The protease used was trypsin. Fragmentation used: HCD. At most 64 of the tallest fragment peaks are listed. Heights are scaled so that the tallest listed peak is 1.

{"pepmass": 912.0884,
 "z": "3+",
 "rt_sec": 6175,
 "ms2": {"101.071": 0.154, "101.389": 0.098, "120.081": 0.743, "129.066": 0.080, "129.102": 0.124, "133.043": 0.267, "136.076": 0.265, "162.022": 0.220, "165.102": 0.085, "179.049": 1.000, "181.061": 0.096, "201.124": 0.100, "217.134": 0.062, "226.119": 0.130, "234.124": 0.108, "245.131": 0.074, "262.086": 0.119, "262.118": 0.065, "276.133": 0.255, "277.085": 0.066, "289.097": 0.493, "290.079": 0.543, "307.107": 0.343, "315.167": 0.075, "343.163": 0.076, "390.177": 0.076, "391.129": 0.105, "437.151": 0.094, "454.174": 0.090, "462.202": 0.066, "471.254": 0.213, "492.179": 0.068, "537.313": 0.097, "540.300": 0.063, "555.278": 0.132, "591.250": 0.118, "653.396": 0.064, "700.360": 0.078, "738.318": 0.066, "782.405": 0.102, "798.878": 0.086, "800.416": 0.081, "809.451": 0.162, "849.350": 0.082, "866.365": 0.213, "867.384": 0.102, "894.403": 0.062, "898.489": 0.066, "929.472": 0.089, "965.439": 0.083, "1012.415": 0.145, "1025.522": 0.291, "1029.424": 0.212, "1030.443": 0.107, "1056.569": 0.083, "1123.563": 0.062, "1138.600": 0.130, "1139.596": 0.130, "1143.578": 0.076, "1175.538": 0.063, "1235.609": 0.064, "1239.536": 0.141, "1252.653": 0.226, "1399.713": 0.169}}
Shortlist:
  VTNM(ox)EFQYPGTSKPQITDINFQC(cam) (99%)
PTMs: oxidation on M4 and carbamidomethylation on C23
Precursor error: +0.7 ppm
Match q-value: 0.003
Peaks accounted for: y1 (179.049), immonium F (120.081), y2-NH3 (290.079), y2-H2O (289.097), y2 (307.107), immonium C(cam) (133.043), immonium Y (136.076), internal FQ (276.133), b7 (866.365), internal PGTSK (471.254), b8 (1029.424), immonium Q (101.071), b8-NH3 (1012.415), internal PQITD (555.278), internal PQ (226.119), internal NM(ox) (262.086), b5 (591.250), internal NF-CO (234.124), internal NM(ox)E (391.129), b2 (201.124), y3-NH3 (437.151), y3 (454.174), b14++ (798.878), b8-CH4SO (965.439), b7-NH3 (849.350), internal DIN (343.163), internal NFQ (390.177), b3 (315.167), internal TNM(ox)E (492.179), b4 (462.202), internal M(ox)E (277.085), b6 (738.318), internal NF (262.118)